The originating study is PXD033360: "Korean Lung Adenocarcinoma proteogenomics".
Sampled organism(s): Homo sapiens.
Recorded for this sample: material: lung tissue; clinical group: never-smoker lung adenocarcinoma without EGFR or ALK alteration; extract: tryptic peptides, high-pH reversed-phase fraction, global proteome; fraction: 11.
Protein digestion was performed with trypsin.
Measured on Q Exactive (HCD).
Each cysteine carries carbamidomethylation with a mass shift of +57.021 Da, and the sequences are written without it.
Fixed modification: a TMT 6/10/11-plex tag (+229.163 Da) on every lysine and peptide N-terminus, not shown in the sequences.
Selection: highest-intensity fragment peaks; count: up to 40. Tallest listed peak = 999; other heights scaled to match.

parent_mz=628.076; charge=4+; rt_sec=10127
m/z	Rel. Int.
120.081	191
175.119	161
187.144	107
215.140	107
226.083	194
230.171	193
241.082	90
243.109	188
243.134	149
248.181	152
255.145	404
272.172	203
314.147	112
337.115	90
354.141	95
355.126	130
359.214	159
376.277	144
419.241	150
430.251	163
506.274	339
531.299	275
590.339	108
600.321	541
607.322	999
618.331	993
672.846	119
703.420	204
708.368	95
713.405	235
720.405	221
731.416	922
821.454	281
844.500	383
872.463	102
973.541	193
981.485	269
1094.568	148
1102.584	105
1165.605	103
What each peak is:
| m/z | ion |
|---|---|
| 175.119 | y1 +R |
| 272.172 | y2 +P |
| 419.241 | y3 +F |
| 506.274 | y4 +S |
| 607.322 | y5 +T |
| 720.405 | y6 +I |
| 821.454 | y7 +T |
| 981.485 | y8 +C |
| 1094.568 | y9 +L |
| 1165.605 | y10 +A |
| 359.214 | b1 +E |
| 430.251 | b2 +A |
| 531.299 | b3 +T |
| 618.331 | b4 +S |
| 731.416 | b5 +I |
| 844.500 | b6 +L |
| 973.541 | b7 +E |
| 1102.584 | b8 +E |
| 255.145 | y2-NH3 |
| 600.321 | b4-H2O |
| 713.405 | b5-H2O |
| 590.339 | a4 |
| 703.420 | a5 |
| 187.144 | internal-TI-CO |
| 215.140 | internal-TI |
| 243.109 | internal-NQ |
| 243.134 | internal-LE |
| 314.147 | internal-NQA |
| 120.081 | immonium F |
| 230.171 | intact tag |
Peptide matches:
- EATSILEENQALCTITSFPR (0.99)
Explained intensity: 88% | Bonds covered: 18 of 19 | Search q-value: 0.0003 | Neutral mass: 2508.275 Da | Residues the ladder does not order: N9-Q10